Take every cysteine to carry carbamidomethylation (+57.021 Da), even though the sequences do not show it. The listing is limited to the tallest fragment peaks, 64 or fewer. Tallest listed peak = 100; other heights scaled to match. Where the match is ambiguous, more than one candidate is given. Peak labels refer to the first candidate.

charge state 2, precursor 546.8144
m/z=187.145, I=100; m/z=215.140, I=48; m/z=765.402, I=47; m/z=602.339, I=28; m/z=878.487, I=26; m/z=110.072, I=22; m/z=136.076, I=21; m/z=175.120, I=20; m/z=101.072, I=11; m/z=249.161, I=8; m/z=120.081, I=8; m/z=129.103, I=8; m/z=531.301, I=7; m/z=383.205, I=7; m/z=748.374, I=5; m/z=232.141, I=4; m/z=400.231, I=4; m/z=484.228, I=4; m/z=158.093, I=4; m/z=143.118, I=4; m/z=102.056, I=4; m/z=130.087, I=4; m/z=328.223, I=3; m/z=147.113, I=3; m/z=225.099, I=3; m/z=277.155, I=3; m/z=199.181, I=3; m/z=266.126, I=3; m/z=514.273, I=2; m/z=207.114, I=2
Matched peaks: y1 +R = 175.12 | y4 +NNK = 531.30 | y5 +A = 602.34 | y6 +Y = 765.40 | y6^2 = 383.21 | y7 +I = 878.49 | b2 +TL = 215.14 | b3 +I = 328.22 | y1-NH3 = 158.09 | y3-NH3 = 400.23 | y4-NH3 = 514.27 | y6-NH3 = 748.37 | a2 = 187.15 | IY-CO internal = 249.16 | IY internal = 277.16 | immonium Y = 136.08
Top hit: TLIYANNKR (confident, 99%)
Elemental formula: C48H81N15O14
Backbone bonds with an ion: 5 of 8

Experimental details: The sample was prepared from Equus caballus. The sample: material: synovial fluid; extract: native (no depletion). Protease for the digest: trypsin. The instrument was Q Exactive.